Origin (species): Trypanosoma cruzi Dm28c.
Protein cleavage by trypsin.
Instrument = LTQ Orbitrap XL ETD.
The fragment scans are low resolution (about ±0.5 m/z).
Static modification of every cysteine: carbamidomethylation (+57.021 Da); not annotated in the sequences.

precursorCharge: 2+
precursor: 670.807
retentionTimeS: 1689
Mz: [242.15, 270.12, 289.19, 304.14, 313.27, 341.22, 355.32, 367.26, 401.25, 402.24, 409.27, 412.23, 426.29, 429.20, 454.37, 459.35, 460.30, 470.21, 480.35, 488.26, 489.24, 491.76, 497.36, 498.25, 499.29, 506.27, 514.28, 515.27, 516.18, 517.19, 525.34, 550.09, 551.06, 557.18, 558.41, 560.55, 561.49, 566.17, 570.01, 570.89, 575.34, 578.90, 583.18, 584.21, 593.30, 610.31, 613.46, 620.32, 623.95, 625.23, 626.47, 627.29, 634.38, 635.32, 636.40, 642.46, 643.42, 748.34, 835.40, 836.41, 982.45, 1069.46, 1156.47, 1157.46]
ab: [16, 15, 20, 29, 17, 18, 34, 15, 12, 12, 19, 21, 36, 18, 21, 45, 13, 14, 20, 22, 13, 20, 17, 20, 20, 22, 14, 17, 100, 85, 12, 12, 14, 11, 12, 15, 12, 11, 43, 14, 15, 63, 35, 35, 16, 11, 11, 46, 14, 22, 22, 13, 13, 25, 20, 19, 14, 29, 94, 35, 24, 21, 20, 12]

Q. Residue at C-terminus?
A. R (arginine).

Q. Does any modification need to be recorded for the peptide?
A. No modification to report.

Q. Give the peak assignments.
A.
y2	304.14
y5	620.32
y6	748.34
y7	835.40
y8	982.45
y8^2	491.76
y9	1069.46
y10	1156.47
y10^2	578.90
y11^2	635.32
b6	593.30
b4-18	341.22
b6-18	575.34
b5-18 or y4-18	488.26
y4 or b5	506.27
y7 iso1	836.41
y10 iso1	1157.46

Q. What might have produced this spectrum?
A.
1. ALSSFSQNSDER (prob. 99%)

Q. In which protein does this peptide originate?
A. Uncharacterized protein (TCDM_05355, V5BJ36), residues 409 to 420.

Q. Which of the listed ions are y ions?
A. y2, y5, y6, y7, y8, y9, y10 and y11.